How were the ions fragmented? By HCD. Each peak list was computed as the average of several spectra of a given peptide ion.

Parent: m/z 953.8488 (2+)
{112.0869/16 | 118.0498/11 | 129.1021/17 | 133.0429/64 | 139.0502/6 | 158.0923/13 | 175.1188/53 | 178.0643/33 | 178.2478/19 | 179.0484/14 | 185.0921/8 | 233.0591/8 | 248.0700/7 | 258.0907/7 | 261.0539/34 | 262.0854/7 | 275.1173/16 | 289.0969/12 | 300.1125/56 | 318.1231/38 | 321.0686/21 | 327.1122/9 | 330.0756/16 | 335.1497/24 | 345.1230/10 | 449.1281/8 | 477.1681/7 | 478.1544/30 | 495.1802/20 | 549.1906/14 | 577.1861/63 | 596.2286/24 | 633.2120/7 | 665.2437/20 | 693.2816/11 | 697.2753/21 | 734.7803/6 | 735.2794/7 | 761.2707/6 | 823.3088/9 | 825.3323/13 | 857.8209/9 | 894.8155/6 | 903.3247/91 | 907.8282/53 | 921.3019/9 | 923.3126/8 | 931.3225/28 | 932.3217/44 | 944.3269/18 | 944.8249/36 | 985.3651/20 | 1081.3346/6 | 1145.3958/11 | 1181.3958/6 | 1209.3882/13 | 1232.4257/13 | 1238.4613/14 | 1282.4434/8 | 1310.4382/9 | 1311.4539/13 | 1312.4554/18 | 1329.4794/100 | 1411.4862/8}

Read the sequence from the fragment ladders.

For precursor m/z 953.8488 and charge 2+: neutral mass 1905.683 Da.

y series, read from the C-terminus, beginning at water plus a proton (19.018):
y1 175.1188: +156.1010 = R
y 335.1497: +160.0309 = a gap that could be C + G
y 495.1802: +160.0305 = a gap that could be C + G
y 596.2286: +101.0484 = T
y 697.2753: +101.0467 = T
y 825.3323: +128.0570 = Q
y 985.3651: +160.0328 = a gap that could be C + G
y 1145.3958: +160.0307 = a gap that could be C + G
y 1232.4257: +87.0299 = S
y 1329.4794: +97.0537 = P
Final y -> MH+: 577.21 = an unresolved gap

Reading, N- to C-terminus: [577.21]PS[160.0307][160.0328]QTT[160.0305][160.0309]R (unresolved stretches are given as masses).

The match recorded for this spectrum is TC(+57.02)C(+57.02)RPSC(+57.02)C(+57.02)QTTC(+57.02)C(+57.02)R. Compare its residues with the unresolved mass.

TC(+57.02)C(+57.02)R weighs 577.210, for the gap of 577.21.
C(+57.02) weighs 160.031, for the gap of 160.0307.
C(+57.02) weighs 160.031, for the gap of 160.0328.
C(+57.02) weighs 160.031, for the gap of 160.0305.
C(+57.02) weighs 160.031, for the gap of 160.0309.
Its calculated mass is 1905.683 Da, and the precursor gives 1905.683.

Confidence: high, 99%
Labelled peaks: immonium R-NH3 = 112.09, immonium C(cam) = 133.04, y1-NH3 = 158.09, y1 = 175.12, int. PS = 185.09, int. SC(+57.02) = 248.07, b2 = 262.09, int. C(+57.02)Q = 289.10, y2-NH3 = 318.12, int. C(+57.02)C(+57.02) = 321.07, int. PSC(+57.02)-H2O = 327.11, y2 = 335.15, int. PSC(+57.02) = 345.12, int. C(+57.02)C(+57.02)Q = 449.13, y3-H2O = 477.17, y3-NH3 = 478.15, y3 = 495.18, y4 = 596.23, int. PSC(+57.02)C(+57.02)Q = 633.21, y10²⁺ = 665.24, y5 = 697.28, y11-NH3²⁺ = 734.78, y11-NH3²⁺+i = 735.28, y12²⁺ = 823.31, y6 = 825.33, y13-NH3²⁺ = 894.82, y13²⁺ = 903.32, y7 = 985.37, y8 = 1145.40, y9 = 1232.43, y10-NH3 = 1312.46, y10 = 1329.48